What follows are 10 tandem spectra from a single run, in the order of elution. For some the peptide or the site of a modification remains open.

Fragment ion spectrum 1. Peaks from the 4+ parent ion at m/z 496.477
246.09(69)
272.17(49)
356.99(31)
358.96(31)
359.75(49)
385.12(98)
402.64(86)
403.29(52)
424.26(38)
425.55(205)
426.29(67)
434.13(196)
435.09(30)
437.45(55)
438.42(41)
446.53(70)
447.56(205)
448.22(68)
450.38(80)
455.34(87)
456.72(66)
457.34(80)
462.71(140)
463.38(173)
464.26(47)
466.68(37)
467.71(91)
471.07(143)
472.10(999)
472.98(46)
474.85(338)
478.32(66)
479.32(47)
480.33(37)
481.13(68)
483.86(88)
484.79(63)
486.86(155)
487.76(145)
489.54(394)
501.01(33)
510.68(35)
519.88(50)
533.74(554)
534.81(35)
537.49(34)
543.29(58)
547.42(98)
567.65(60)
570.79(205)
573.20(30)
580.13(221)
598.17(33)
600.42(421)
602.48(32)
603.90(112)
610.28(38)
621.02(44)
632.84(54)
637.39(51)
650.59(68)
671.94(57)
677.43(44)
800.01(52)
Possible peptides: {"SPAEPKS(+79.97)PAEAKS(+79.97)PAEVK": 0.85, "S(+79.97)PAEPKSPAEAKS(+79.97)PAEVK": 0.15}
Order taken from the database: S1-P2, A3-E4, P5-K6, P8-A9, A11-K12, P14-E16, V17-K18
Ions assigned under the best match:
| m/z | ion |
|---|---|
| 246.09 | y2 |
| 385.12 | b4 |
| 424.26 | b9-H3PO4++ |
| 425.55 | b12+++ |
| 455.34 | y8++ |
| 471.07 | y9-H3PO4++ |
| 472.10 | p-H3PO4++++ |
| 519.88 | y9++ |
| 533.74 | y14+++ |
| 543.29 | y5 |
| 580.13 | b16+++ |
| 600.42 | y16+++ |
| 603.90 | y11++ |
| 610.28 | b6 |
| 671.94 | b13-H3PO4++ |
| 800.01 | y14++ |

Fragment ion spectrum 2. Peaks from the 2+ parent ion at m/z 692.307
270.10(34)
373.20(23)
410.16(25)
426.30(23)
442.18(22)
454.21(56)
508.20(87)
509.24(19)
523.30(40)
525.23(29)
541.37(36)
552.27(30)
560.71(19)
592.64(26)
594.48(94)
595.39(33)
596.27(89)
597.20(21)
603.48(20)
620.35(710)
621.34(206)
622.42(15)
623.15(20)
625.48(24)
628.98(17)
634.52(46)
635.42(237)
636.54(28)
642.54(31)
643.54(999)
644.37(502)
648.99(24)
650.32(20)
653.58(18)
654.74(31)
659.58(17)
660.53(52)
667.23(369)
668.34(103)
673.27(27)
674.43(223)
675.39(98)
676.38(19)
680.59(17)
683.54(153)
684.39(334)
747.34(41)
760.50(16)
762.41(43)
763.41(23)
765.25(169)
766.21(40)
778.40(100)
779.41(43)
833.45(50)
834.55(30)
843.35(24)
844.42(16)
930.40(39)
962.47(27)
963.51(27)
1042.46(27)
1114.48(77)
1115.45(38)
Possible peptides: {"RLPSS(+79.97)PASPS(+79.97)PK": 0.75, "RLPSSPAS(+79.97)PS(+79.97)PK": 0.25}
Ions assigned under the best match:
| m/z | ion |
|---|---|
| 270.10 | b2 |
| 410.16 | y4-H3PO4 |
| 426.30 | a4 |
| 454.21 | b4 |
| 508.20 | y4 |
| 509.24 | y4 isotope |
| 523.30 | b5-H3PO4 |
| 620.35 | b6-H3PO4 |
| 643.54 | p-H3PO4++ |
| 683.54 | p-H2O++ |
| 778.40 | b8-H3PO4 |
| 779.41 | b8-H3PO4 isotope |
| 930.40 | y8 |
| 1042.46 | b10-H3PO4 |
| 1114.48 | y10 |
| 1115.45 | y10 isotope |

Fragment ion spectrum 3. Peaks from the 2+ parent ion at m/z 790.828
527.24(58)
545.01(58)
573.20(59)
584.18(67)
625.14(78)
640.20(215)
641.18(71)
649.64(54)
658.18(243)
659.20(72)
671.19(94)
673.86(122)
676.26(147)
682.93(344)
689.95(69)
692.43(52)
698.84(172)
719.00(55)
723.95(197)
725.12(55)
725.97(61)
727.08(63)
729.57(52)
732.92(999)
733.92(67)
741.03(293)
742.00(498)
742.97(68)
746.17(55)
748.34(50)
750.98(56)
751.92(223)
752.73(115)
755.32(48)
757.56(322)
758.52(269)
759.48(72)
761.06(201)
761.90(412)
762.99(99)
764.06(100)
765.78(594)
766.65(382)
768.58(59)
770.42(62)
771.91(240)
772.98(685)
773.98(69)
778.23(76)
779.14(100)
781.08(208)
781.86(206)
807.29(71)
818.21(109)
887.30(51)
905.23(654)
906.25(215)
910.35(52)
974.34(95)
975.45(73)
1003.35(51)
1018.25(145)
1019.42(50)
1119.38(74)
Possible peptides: {"SETGSTISM(+15.99)SS(+79.97)LER": 0.70, "SETGSTISM(+15.99)S(+79.97)SLER": 0.30}
Ions assigned under the best match:
| m/z | ion |
|---|---|
| 545.01 | b6-H2O |
| 573.20 | y5-H3PO4 |
| 584.18 | y4 |
| 658.18 | b7-H2O |
| 659.20 | b7-H2O isotope |
| 671.19 | y5 |
| 676.26 | b7 |
| 682.93 | y12++ |
| 742.00 | p-H3PO4++ |
| 807.29 | y7-H3PO4 |
| 818.21 | y6 |
| 887.30 | y7-H2O |
| 905.23 | y7 |
| 906.25 | y7 isotope |
| 910.35 | b9 |
| 1018.25 | y8 |
| 1019.42 | y8 isotope |
| 1119.38 | y9 |

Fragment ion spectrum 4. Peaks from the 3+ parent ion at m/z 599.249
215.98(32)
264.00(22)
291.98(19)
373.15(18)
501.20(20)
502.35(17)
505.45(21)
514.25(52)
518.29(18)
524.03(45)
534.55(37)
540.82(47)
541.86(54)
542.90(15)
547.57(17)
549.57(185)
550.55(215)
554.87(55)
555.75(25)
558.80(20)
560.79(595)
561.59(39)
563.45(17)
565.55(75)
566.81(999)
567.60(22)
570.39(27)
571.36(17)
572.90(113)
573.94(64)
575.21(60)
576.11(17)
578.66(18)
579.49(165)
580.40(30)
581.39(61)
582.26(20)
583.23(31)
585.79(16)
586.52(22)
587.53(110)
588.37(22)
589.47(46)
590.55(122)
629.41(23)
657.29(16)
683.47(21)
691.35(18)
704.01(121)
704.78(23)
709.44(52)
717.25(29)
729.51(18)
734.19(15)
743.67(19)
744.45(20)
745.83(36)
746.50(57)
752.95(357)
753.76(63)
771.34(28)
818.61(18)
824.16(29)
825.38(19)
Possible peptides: {"C(+57.02)MSC(+57.02)LPYRES(+79.97)REK": 0.95}
Order taken from the database: C1-M2, P6-E12
Ions assigned:
| m/z | ion |
|---|---|
| 264.00 | a2 |
| 501.20 | y4-H3PO4 |
| 550.55 | b12+++ |
| 566.81 | p-H3PO4+++ |
| 572.90 | y8++ |
| 629.41 | y9++ |
| 704.01 | y11-H3PO4++ |
| 709.44 | y10++ |
| 752.95 | y11++ |

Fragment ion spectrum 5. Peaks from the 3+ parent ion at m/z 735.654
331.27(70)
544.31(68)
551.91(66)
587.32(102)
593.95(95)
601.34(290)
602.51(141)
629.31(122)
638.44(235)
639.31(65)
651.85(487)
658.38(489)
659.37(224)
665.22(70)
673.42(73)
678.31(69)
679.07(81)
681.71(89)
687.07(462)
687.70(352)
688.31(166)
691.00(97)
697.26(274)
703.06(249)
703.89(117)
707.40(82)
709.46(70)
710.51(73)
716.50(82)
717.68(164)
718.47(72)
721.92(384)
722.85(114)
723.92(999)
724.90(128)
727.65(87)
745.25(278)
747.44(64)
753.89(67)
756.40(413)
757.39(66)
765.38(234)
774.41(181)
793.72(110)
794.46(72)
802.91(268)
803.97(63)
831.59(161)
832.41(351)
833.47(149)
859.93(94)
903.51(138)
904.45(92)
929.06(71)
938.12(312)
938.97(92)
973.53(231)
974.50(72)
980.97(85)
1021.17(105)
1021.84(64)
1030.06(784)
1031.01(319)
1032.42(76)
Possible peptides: {"NHPGSDTS(+79.97)PEAEASSGGGGVALK": 0.80, "NHPGS(+79.97)DTSPEAEASSGGGGVALK": 0.15}
Ions assigned under the best match:
| m/z | ion |
|---|---|
| 331.27 | y3 |
| 544.31 | y6 |
| 551.91 | b10++ |
| 587.32 | b11++ |
| 601.34 | y7 |
| 602.51 | y7 isotope |
| 638.44 | b13-H3PO4++ |
| 651.85 | b12++ |
| 658.38 | y8 |
| 659.37 | y8 isotope |
| 678.31 | b13-H2O++ |
| 681.71 | b14-H3PO4++ |
| 687.07 | b13++ |
| 703.06 | p-H3PO4+++ |
| 721.92 | b14-H2O++ |
| 753.89 | b16-H3PO4++ |
| 765.38 | b15-H2O++ |
| 774.41 | b15++ |
| 802.91 | b16++ |
| 831.59 | b17++ |
| 832.41 | y10 |
| 833.47 | y10 isotope |
| 859.93 | b18++ |
| 903.51 | y11 |
| 904.45 | y11 isotope |
| 938.12 | b20++ |
| 973.53 | b21++ |
| 980.97 | b22-H3PO4++ |
| 1030.06 | b22++ |
| 1032.42 | y12 |

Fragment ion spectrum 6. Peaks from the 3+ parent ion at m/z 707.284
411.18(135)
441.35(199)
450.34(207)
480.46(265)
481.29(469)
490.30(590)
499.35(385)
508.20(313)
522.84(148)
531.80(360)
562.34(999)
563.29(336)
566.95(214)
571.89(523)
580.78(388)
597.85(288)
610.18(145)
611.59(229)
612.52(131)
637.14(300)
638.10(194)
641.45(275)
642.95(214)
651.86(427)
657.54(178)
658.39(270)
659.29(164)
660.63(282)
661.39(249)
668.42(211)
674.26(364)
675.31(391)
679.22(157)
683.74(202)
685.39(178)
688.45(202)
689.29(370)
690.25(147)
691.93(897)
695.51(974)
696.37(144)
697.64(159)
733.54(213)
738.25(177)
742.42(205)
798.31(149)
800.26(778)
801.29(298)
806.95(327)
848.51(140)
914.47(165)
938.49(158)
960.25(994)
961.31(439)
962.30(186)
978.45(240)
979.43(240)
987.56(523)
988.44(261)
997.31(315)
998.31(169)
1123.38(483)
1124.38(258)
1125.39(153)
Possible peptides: {"TTRS(+79.97)PDTSAYC(+57.02)YETMEK": 0.80, "TT(+79.97)RSPDTSAYC(+57.02)YETMEK": 0.10, "T(+79.97)TRSPDTSAYC(+57.02)YETMEK": 0.05}
Ions assigned under the best match:
| m/z | ion |
|---|---|
| 450.34 | b9-H3PO4++ |
| 499.35 | b9++ |
| 508.20 | y4 |
| 531.80 | b10-H3PO4++ |
| 562.34 | y8++ |
| 580.78 | b10++ |
| 597.85 | y9++ |
| 611.59 | b11-H3PO4++ |
| 637.14 | y5 |
| 641.45 | y10++ |
| 660.63 | b11++ |
| 674.26 | p-H3PO4+++ |
| 691.93 | y11++ |
| 738.25 | b6 |
| 742.42 | b12++ |
| 800.26 | y6 |
| 801.29 | y6 isotope |
| 806.95 | b13++ |
| 938.49 | b16-H3PO4++ |
| 960.25 | y7 |
| 961.31 | y7 isotope |
| 978.45 | b16-H2O++ |
| 987.56 | b16++ |
| 997.31 | b9 |
| 998.31 | b9 isotope |
| 1123.38 | y8 |
| 1124.38 | y8 isotope |

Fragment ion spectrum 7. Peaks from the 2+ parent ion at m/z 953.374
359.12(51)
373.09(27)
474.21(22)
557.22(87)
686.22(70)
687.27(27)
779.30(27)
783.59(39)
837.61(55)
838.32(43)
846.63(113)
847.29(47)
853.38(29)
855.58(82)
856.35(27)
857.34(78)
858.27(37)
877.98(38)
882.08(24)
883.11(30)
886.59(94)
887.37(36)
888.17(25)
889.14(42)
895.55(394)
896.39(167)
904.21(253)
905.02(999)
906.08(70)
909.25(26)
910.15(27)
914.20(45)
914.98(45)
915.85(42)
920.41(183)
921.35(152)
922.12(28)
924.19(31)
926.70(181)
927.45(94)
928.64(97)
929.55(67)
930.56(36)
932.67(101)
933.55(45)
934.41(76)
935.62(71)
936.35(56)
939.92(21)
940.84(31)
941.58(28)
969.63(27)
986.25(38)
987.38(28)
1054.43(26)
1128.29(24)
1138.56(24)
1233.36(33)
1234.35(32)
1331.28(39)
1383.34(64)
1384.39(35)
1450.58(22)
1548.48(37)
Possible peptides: {"ELS(+79.97)LS(+79.97)TEEGNEPSPEK": 0.50, "ELS(+79.97)LST(+79.97)EEGNEPSPEK": 0.35}
Ions assigned under the best match:
| m/z | ion |
|---|---|
| 373.09 | y3 |
| 557.22 | y5 |
| 686.22 | y6 |
| 687.27 | y6 isotope |
| 857.34 | y8 |
| 858.27 | y8 isotope |
| 904.21 | p-H3PO4++ |
| 920.41 | b7 |
| 986.25 | y9 |
| 987.38 | y9 isotope |
| 1331.28 | b11-H2O |
| 1383.34 | y12 |
| 1384.39 | y12 isotope |

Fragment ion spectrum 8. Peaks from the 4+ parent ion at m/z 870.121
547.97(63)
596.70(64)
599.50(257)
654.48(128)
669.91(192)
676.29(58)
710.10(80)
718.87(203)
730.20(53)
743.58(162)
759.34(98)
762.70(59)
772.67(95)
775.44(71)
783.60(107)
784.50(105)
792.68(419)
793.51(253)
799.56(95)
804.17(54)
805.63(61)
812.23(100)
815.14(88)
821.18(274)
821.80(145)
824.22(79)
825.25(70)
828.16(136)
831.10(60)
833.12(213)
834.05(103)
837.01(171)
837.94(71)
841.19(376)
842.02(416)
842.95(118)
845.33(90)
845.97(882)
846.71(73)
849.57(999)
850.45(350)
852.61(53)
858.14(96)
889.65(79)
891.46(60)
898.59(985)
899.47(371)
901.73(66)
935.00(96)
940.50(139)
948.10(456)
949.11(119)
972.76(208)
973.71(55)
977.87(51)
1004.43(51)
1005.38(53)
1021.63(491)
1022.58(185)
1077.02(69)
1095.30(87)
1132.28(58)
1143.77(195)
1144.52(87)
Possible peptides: {"VKAS(+79.97)PITNDGEDEFVPSDGLDKDEYAFS(+79.97)SGK": 0.35, "VKAS(+79.97)PITNDGEDEFVPSDGLDKDEYAFSS(+79.97)GK": 0.35, "VKAS(+79.97)PITNDGEDEFVPSDGLDKDEY(+79.97)AFSSGK": 0.10, "VKAS(+79.97)PITNDGEDEFVPS(+79.97)DGLDKDEYAFSSGK": 0.05}
Ions assigned under the best match:
| m/z | ion |
|---|---|
| 547.97 | b11-H3PO4++ |
| 599.50 | y16+++ |
| 654.48 | b12++ |
| 669.91 | b13-H3PO4++ |
| 743.58 | b14-H3PO4++ |
| 759.34 | b7-H2O |
| 792.68 | b14++ or b15-H3PO4++ |
| 842.02 | b15++ |
| 845.97 | p-H3PO4++++ |
| 849.57 | y16-H3PO4++ or y15++ |
| 891.46 | b8 |
| 898.59 | y16++ |
| 935.00 | y25+++ or b25+++ |
| 948.10 | y17++ |
| 1021.63 | y18++ |
| 1143.77 | y20++ |

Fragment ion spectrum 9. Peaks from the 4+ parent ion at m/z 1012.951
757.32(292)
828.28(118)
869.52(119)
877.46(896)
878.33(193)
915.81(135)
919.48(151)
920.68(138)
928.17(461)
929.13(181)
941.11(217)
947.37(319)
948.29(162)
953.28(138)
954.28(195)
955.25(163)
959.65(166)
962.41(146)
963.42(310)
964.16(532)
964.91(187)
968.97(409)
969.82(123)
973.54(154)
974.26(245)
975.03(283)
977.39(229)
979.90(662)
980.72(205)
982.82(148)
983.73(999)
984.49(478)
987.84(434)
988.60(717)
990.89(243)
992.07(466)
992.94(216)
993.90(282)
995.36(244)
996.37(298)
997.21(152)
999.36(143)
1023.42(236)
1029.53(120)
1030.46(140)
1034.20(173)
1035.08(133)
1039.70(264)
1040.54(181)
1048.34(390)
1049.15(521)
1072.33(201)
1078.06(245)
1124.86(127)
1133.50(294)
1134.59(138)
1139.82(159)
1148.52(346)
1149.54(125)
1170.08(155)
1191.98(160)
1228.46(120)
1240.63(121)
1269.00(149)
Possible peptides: {"NQEGLC(+57.02)DFPS(+79.97)PENSQGILQTPDIASPSADRPEGEGQK": 0.75, "NQEGLC(+57.02)DFPSPENS(+79.97)QGILQTPDIASPSADRPEGEGQK": 0.15}
Ions assigned under the best match:
| m/z | ion |
|---|---|
| 877.46 | y17++ |
| 928.17 | y18++ |
| 988.60 | p-H3PO4++++ |
| 992.07 | y19++ |
| 1034.20 | b18++ |
| 1048.34 | y20++ |
| 1133.50 | y22++ |
| 1148.52 | b20++ |
| 1228.46 | b10 |

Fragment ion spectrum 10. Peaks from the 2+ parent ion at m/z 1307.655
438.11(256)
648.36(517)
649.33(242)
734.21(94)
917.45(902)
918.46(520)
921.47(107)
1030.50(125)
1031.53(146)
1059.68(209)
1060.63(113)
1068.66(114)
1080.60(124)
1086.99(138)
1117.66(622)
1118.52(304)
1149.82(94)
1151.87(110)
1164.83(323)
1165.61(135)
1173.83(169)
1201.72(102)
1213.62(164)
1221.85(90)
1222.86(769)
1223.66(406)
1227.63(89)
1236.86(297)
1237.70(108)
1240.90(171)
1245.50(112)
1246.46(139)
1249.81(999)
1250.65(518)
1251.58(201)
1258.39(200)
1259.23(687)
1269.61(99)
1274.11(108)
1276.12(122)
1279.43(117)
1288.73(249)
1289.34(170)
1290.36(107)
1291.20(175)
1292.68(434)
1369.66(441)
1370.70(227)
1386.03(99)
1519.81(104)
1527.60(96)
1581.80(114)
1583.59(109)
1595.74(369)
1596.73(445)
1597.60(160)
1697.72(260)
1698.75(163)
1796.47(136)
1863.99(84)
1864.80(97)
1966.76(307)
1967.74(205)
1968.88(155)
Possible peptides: {"GIPLPTGDTS(+79.97)PEPELLPGDPLPPPK": 0.80, "GIPLPTGDT(+79.97)SPEPELLPGDPLPPPK": 0.10}
Ions assigned under the best match:
| m/z | ion |
|---|---|
| 438.11 | y4 |
| 648.36 | y6 |
| 649.33 | y6 isotope |
| 917.45 | y9 |
| 918.46 | y9 isotope |
| 921.47 | b10-H3PO4 |
| 1030.50 | y10 |
| 1068.66 | y21-H3PO4++ or y20++ |
| 1117.66 | y21++ |
| 1213.62 | y23-H2O++ |
| 1222.86 | y23++ |
| 1245.50 | b12 |
| 1369.66 | y13 |
| 1370.70 | y13 isotope |
| 1595.74 | y15 |
| 1596.73 | y15 isotope |
| 1697.72 | b16 |
| 1698.75 | b16 isotope |
| 1966.76 | b19 |
| 1967.74 | b19 isotope |

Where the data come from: The sample was obtained from Mus musculus. Global hippocampal phosphoproteome profiling of the 5XFAD familial Alzheimer's disease mouse model versus wild-type mice across three ages (three, six and nine months) with equal numbers of males and females. These runs belong to the nine-month time point. Proteolysis was carried out with trypsin. Instrument: LTQ Orbitrap Elite (fragmentation by CID). Low-resolution MS/MS; allow 0.5 m/z on fragment masses.